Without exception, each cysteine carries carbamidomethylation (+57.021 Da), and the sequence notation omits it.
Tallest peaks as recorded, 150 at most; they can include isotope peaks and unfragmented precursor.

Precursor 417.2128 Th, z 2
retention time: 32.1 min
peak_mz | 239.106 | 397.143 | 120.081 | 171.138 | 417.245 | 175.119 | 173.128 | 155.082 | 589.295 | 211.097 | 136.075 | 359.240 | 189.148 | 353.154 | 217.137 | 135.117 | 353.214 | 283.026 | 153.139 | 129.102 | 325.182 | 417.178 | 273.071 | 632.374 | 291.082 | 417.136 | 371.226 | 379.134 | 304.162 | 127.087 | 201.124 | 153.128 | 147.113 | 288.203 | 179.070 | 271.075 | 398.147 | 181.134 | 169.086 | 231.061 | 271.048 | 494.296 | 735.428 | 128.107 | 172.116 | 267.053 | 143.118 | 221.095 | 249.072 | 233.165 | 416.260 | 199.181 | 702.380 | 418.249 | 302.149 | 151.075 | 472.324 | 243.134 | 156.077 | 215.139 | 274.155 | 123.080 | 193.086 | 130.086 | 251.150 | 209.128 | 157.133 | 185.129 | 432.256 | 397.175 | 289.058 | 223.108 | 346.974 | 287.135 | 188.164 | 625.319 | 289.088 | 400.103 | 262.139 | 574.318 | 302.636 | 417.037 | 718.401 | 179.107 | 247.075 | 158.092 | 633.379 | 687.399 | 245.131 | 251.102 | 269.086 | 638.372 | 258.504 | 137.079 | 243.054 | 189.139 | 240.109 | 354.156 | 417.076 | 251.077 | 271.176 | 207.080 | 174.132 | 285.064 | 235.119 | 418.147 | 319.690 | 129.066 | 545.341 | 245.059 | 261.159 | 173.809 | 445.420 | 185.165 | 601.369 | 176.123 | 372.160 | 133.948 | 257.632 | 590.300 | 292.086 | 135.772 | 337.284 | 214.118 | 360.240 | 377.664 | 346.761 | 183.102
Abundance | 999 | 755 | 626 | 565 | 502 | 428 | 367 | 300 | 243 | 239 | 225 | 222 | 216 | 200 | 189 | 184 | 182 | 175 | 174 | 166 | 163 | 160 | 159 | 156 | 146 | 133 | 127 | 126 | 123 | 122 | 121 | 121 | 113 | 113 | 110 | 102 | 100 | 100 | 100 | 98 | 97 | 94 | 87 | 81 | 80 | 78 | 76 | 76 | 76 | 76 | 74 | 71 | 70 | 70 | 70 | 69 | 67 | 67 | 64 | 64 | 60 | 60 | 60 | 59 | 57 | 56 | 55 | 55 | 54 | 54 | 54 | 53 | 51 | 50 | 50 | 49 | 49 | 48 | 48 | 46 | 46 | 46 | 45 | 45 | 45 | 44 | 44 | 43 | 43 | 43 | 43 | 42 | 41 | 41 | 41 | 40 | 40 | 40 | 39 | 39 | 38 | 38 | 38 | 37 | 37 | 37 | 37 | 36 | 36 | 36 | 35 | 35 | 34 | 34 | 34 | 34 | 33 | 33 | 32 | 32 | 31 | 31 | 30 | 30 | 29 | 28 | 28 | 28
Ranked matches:
1. MLGLDER - 0.35
Precursor neutral mass: 832.411 Da
Peak assignments: 175.119 -> y1 | 304.162 -> y2 | 589.295 -> y5 | 702.380 -> y6 | 245.131 -> b2 | 302.149 -> b3 | 158.092 -> y1-17 | 287.135 -> y2-17 | 257.632 -> y4-18^2+ | 217.137 -> a2 | 274.155 -> a3 | 176.123 -> y1 13C | 590.300 -> y5 13C

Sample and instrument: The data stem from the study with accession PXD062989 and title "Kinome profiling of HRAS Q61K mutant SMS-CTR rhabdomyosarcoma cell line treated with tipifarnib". The sample is from Homo sapiens. Conditions of this sample: strain: SMS-CTR; material: rhabdomyosarcoma cell line; genotype: HRAS Q61K mutant; extract: multiplexed kinase inhibitor bead enrichment. Proteins were digested with trypsin. Instrument = Q Exactive HF; fragmentation = HCD.